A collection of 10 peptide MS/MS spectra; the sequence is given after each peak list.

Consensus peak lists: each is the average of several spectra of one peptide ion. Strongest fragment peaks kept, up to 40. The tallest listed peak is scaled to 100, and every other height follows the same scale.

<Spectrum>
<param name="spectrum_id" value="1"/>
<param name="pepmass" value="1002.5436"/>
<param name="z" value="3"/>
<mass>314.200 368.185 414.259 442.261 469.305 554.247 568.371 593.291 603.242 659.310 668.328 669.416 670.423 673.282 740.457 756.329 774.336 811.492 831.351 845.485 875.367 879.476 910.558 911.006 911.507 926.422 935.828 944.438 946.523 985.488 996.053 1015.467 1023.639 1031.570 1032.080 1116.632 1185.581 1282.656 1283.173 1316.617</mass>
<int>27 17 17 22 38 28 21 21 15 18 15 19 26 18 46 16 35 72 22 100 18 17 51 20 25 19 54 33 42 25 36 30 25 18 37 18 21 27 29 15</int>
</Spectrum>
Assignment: SILGAGC(+57.02)DGLAVAMPAGAAGELLVAATVPKPK
Est. probability: 0.99
Chemical formula: C132H225N35O40S2 | Intensity explained: 84%
Annotation: b3 (314.200); int PAGAA (368.185); a5 (414.259); b5 (442.261); y4 (469.305); y5 (568.371); b7 (659.310); y6 (669.416); y7 (740.457); b8-18 (756.329); b8 (774.336); y8 (811.492); b9 (831.351); y18^2+ (845.485); y9 (910.558); y19^2+ (911.006); y19^2+ M+1 (911.507); b10-18 (926.422); y30^3+ (935.828); b10 (944.438); y20^2+ (946.523); y21^2+ (996.053); b11 (1015.467); y10 (1023.639); y22^2+ (1031.570); y22^2+ M+1 (1032.080); y24^2+ (1116.632); b13 (1185.581); y27^2+ (1282.656); y27^2+ M+1 (1283.173); b14 (1316.617)

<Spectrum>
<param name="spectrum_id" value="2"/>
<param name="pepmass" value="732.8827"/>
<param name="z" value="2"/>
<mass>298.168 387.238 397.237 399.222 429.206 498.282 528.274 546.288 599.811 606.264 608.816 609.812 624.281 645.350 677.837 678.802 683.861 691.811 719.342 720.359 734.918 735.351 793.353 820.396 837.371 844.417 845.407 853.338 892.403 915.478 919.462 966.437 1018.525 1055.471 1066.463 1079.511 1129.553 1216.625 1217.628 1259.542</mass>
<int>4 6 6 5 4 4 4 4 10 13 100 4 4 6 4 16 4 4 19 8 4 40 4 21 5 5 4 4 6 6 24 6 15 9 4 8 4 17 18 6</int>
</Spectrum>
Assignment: TFPTVVTLGDGETK
Est. probability: 0.99
Chemical formula: C65H105N15O23 | Intensity explained: 62%
Annotation: int PTV (298.168); int PTVV (397.237); b4-18 (429.206); int PTVVT (498.282); b5-18 (528.274); b5 (546.288); y12-18^2+ (599.811); y6 (606.264); y12^2+ (608.816); b6 (645.350); y7 (719.342); y8 (820.396); y9 (919.462); y10 (1018.525); y12 (1216.625); y12 M+1 (1217.628)

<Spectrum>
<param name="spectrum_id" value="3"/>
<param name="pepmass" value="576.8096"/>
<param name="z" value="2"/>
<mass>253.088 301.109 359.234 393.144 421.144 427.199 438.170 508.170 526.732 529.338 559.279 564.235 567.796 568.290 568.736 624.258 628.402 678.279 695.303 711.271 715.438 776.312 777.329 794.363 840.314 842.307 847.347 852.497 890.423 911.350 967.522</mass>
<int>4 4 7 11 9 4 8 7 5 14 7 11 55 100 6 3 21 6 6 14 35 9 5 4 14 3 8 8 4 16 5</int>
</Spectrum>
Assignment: QGDHSVAVLAR
Est. probability: 0.99
Chemical formula: C48H81N17O16 | Intensity explained: 74%
Annotation: int DH (253.088); b3 (301.109); y3 (359.234); b4-17 (421.144); b4 (438.170); b5-17 (508.170); y5 (529.338); p-18^2+ (567.796); p-17^2+ (568.290); b6 (624.258); y6 (628.402); b7-17 (678.279); b7 (695.303); y7 (715.438); b8-17 (777.329); b8 (794.363); y8 (852.497); b9-17 (890.423); y9 (967.522)

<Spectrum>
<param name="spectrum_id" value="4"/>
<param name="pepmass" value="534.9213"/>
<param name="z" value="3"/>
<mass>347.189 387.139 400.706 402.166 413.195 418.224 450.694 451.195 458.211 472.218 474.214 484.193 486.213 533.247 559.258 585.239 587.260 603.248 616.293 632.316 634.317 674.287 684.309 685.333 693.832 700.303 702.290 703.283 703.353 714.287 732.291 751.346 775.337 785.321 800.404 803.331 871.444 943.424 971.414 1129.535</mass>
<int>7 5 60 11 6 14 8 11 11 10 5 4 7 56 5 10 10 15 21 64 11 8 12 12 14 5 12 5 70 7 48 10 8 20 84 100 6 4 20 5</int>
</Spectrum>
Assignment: TDEKEEAPAVDAAEK
Est. probability: 0.99
Chemical formula: C66H107N17O29 | Intensity explained: 82%
Annotation: y3 (347.189); y8^2+ (400.706); b7^2+ (402.166); y4 (418.224); b8^2+ (450.694); int KEEA (458.211); b4 (474.214); b9^2+ (486.213); y5 (533.247); b5-18 (585.239); b5 (603.248); y6 (632.316); y13^2+ (693.832); y7 (703.353); b6-18 (714.287); b6 (732.291); y14^2+ (751.346); a7 (775.337); b7-18 (785.321); y8 (800.404); b7 (803.331); y9 (871.444); a9 (943.424); b9 (971.414)

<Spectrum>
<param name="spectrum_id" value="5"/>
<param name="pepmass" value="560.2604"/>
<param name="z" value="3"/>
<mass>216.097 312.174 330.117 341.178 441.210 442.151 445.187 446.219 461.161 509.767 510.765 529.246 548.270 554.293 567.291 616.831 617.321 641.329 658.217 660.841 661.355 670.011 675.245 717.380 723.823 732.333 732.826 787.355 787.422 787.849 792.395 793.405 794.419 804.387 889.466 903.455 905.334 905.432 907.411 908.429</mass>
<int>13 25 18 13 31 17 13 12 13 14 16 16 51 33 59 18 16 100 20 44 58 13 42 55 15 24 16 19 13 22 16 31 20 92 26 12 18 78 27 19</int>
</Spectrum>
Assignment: SQETNDVTYSLEHR
Est. probability: 0.99
Chemical formula: C69H107N21O28 | Intensity explained: 46%
Annotation: b2 (216.097); y2 (312.174); y3 (441.210); y4 (554.293); y5 (641.329); b6-17 (658.217); b6 (675.245); y12-17^2+ (723.823); y12^2+ (732.333); y12^2+ M+1 (732.826); y6-17 (787.355); y13-17^2+ (787.849); y6 (804.387); y7 (905.432)

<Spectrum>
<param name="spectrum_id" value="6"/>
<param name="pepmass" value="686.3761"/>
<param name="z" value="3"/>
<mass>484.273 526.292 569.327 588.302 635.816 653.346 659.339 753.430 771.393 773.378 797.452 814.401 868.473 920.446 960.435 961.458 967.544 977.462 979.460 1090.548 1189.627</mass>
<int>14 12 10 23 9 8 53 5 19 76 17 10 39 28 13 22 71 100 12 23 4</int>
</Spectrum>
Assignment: SKPNVASLAVIGFNANDAIR
Est. probability: 0.90
Chemical formula: C90H149N27O28 | Intensity explained: 82%
Annotation: b10^2+ (484.273); b5 (526.292); b12^2+ (569.327); y5 (588.302); y6 (659.339); y7 (773.378); b9 (868.473); y8 (920.446); y9-17 (960.435); b10 (967.544); y9 (977.462); y10 (1090.548); y11 (1189.627)

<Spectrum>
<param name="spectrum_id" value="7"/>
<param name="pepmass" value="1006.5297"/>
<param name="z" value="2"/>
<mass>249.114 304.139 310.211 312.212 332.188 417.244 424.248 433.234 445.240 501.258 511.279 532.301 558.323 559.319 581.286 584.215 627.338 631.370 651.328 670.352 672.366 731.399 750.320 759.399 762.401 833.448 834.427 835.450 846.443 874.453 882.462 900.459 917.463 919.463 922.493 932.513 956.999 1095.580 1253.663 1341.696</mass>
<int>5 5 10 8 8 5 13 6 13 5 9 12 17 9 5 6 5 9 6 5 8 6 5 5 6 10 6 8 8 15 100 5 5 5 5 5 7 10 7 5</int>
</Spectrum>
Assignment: TFPVINSSAYVAMVVTGAGK
Est. probability: 0.99
Chemical formula: C91H146N22O27S | Intensity explained: 76%
Annotation: b2 (249.114); int PVI (310.211); y4 (332.188); a4 (417.244); int PVIN (424.248); y5 (433.234); b4 (445.240); int PVINS (511.279); y6 (532.301); b5 (558.323); b5 M+1 (559.319); y13^2+ (627.338); y7 (631.370); b6 (672.366); a7 (731.399); b7 (759.399); y8 (762.401); y9 (833.448); b8 (846.443); y18^2+ (882.462); b9-17 (900.459); b9 (917.463); y10 (932.513); y11 (1095.580); y13 (1253.663)

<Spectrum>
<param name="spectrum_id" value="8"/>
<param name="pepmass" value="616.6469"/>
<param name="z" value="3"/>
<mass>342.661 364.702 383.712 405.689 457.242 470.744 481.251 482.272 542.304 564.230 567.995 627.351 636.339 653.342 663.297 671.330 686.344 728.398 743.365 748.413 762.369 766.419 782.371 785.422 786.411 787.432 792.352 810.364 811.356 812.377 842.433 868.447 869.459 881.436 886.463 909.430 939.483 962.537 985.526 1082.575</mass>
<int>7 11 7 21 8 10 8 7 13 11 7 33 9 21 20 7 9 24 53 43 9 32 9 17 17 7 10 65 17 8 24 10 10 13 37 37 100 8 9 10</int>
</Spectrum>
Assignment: THHGMVFVPVGYTFGAK
Est. probability: 0.90
Chemical formula: C87H126N22O21S | Intensity explained: 50%
Annotation: b7^2+ (405.689); b5 (564.230); b6 (663.297); y6 (686.344); y7 (743.365); a7 (782.371); b7-18 (792.352); b7 (810.364); b7 M+1 (811.356); y8 (842.433); a8 (881.436); b8 (909.430); y9 (939.483)

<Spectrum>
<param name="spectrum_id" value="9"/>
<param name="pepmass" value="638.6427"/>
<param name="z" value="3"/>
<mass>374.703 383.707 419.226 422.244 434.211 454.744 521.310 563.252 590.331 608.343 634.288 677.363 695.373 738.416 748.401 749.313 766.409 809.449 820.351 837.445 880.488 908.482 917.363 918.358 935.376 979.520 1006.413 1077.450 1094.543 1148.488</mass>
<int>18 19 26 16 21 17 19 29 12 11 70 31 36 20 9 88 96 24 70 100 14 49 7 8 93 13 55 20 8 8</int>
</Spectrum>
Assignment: RPPAVSSAAAADADAEMQR
Est. probability: 0.99
Chemical formula: C77H128N26O29S | Intensity explained: 100%
Annotation: b8-18^2+ (374.703); b8^2+ (383.707); b9^2+ (419.226); b4 (422.244); y3 (434.211); b10^2+ (454.744); b5 (521.310); y4 (563.252); b6-18 (590.331); b6 (608.343); y5 (634.288); b7-18 (677.363); b7 (695.373); a8 (738.416); b8-18 (748.401); y6 (749.313); b8 (766.409); a9 (809.449); y7 (820.351); b9 (837.445); a10 (880.488); b10 (908.482); y8-18 (917.363); y8-18 M+1 (918.358); y8 (935.376); b11 (979.520); y9 (1006.413); y10 (1077.450); b12 (1094.543); y11 (1148.488)

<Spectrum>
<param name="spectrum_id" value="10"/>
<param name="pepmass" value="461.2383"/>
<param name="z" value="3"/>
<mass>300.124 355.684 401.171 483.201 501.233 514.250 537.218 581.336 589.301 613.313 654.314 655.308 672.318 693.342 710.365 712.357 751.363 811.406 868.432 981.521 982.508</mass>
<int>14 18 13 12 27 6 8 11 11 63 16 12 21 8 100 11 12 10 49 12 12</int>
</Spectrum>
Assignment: TGNQLGTPLMGHR
Est. probability: 0.90
Chemical formula: C57H96N20O18S | Intensity explained: 85%
Annotation: int GNQ (300.124); y6^2+ (355.684); b4 (401.171); y4-17 (483.201); b5 (514.250); y5 (613.313); b7-18 (654.314); b7-18 M+1 (655.308); b7 (672.318); y6-17 (693.342); y6 (710.365); b8-18 (751.363); y7 (811.406); y8 (868.432); y9 (981.521); y9 M+1 (982.508)

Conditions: The sample derives from Zea mays. Ion dissociation was performed by CID.